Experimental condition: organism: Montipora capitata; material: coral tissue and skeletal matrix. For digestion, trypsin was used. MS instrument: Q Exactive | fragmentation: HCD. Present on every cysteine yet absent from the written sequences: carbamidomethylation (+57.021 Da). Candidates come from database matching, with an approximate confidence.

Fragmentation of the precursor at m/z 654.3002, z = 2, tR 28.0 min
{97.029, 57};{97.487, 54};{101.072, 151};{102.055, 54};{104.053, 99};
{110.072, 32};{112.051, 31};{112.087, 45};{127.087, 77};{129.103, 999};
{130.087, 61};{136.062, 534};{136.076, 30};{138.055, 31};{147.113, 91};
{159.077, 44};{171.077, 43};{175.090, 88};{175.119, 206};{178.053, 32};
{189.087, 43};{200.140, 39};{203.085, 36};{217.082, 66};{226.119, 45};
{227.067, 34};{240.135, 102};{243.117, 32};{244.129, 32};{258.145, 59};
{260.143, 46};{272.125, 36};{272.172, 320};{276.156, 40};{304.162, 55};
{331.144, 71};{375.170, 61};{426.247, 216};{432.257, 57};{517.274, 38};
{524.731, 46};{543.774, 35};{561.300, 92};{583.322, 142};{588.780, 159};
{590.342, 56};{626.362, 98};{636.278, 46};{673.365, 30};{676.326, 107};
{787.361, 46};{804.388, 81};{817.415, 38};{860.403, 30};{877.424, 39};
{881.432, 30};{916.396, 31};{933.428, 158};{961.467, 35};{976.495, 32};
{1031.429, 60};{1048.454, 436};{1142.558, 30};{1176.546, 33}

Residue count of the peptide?
The peptide has 10 residues.

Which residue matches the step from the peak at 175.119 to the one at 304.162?
gap=129.043; residue=glutamate (E); residue mass=129.043

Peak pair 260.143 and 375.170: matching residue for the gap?
Taking the difference yields 115.027, in agreement with aspartate (D), residue mass 115.027.

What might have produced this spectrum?
MKDEQDEKER
Confidence: very high, 99%

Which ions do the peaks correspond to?
175.119 y1, 304.162 y2, 432.257 y3, 561.300 y4, 676.326 y5, 804.388 y6, 933.428 y7, 1048.454 y8, 524.731 y8^2+, 1176.546 y9, 588.780 y9^2+, 260.143 b2, 375.170 b3, 787.361 y6-NH3, 916.396 y7-NH3, 1031.429 y8-NH3, 243.117 b2-NH3, 101.072 Q immonium, 102.055 E immonium, 104.053 M immonium, 112.087 R-NH3 immonium

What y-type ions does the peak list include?
y1, y2, y3, y4, y5, y6, y7, y8 and y9.

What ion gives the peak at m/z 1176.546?
m/z: 1176.546 | Ion: y9 | Description: the last 9 residues (KDEQDEKER), charge 1+